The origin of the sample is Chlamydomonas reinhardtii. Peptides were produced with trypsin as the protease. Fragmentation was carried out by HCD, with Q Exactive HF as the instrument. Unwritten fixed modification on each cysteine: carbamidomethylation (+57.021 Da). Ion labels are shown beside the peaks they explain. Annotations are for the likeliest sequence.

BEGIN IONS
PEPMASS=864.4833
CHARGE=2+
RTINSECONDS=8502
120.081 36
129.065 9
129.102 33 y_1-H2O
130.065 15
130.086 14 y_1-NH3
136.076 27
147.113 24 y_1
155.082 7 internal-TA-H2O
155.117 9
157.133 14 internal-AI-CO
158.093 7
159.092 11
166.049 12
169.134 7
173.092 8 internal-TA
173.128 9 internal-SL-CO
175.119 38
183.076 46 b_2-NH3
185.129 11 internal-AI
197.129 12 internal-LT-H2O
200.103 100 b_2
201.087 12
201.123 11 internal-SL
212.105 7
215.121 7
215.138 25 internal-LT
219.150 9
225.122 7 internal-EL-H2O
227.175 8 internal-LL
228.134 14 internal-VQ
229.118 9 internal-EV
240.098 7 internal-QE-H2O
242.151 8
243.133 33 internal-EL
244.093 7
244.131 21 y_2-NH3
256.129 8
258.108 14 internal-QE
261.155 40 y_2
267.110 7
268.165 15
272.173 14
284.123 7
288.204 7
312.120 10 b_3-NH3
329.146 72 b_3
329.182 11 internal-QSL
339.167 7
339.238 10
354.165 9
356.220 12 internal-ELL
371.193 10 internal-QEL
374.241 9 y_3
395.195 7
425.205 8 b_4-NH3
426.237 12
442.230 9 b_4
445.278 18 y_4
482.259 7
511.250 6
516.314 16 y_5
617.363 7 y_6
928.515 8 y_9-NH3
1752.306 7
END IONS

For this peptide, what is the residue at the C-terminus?
K = lysine.

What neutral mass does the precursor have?
1726.952 Da, obtained as 2 × (m/z − 1.00728).

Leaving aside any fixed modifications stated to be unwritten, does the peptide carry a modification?
Negative.

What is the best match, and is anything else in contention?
{"AQELLEVQSLTAAINK": "firm, 99%"}